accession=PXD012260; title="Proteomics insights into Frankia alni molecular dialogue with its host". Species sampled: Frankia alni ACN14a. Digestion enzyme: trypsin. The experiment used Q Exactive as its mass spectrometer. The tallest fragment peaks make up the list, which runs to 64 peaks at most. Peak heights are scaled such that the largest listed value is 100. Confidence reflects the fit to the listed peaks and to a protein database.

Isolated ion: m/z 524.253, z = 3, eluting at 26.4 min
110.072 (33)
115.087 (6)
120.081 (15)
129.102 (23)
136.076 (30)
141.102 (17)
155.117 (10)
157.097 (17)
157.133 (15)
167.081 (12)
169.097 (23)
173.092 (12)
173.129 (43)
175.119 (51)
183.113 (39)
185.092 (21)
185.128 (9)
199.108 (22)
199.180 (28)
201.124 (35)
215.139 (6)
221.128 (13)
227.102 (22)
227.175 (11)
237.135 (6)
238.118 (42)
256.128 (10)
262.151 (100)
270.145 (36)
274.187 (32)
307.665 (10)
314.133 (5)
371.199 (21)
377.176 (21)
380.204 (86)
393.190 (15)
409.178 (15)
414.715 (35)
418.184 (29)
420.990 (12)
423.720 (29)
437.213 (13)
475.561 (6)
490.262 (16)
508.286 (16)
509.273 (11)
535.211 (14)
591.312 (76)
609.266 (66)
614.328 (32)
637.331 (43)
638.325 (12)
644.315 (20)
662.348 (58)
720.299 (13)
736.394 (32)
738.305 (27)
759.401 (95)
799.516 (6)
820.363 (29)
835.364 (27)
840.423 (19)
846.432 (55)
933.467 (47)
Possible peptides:
- TVVHAEVPESEMSR, probable, 90%
Modified residues: none; Elemental formula: C65H107N19O24S; Calculated monoisotopic mass: 1569.7457 Da; Explained intensity: 34%; Bond coverage: 9 of 13; Residues the ladder does not order: T1-V2, V3-A5, S10-E11
Peak labels: [(262.151, "y2"), (609.266, "y5"), (175.119, "y1"), (173.129, "a2"), (637.331, "b6"), (183.113, "b2-H2O"), (201.124, "b2"), (110.072, "immonium H"), (736.394, "b7"), (418.184, "y7 2+"), (738.305, "y6"), (835.364, "y7"), (508.286, "b5"), (409.178, "y7-H2O 2+"), (393.190, "y3"), (720.299, "y6-H2O"), (437.213, "int. VHAE"), (314.133, "int. PES")]